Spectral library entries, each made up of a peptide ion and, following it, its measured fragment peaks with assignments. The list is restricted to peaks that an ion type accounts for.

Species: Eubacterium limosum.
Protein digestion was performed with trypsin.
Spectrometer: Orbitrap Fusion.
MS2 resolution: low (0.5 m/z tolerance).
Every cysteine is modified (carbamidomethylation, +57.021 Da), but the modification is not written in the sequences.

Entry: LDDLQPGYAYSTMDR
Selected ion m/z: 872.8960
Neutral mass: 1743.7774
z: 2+
> 344.2;51 (b3)
> 429.2;41 (a4)
> 457.2;45 (b4)
> 557.3;19 (a5)
> 567.3;39 (b5-H2O)
> 585.3;240 (b5)
> 586.3;52 (b5 isotope)
> 609.4;57 (y5)
> 645.1;24 (y11²⁺)
> 772.4;63 (y6)
> 816.5;115 (y14²⁺)
> 843.4;105 (y7)
> 844.5;32 (y7 isotope)
> 902.5;58 (b8)
> 973.5;41 (b9)
> 1006.5;22 (y8)
> 1136.6;51 (b10)
> 1160.6;1000 (y10)
> 1161.5;347 (y10 isotope)
> 1288.6;59 (y11)
> 1289.6;35 (y11 isotope)
END
Probability: 99%

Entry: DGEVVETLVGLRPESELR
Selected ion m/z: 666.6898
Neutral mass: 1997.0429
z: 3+
> 401.2;113 (b4)
> 500.2;939 (b5 or b10²⁺)
> 578.7;182 (y10²⁺)
> 634.9;585 (y11²⁺ or b12²⁺)
> 685.6;158 (y12²⁺)
> 730.3;235 (y6 or b7)
> 750.2;342 (y13²⁺)
> 799.7;1000 (y14²⁺)
> 849.1;465 (y15²⁺)
> 942.4;123 (y17²⁺ or b9)
> 999.6;199 (y8)
END
Probability: 99%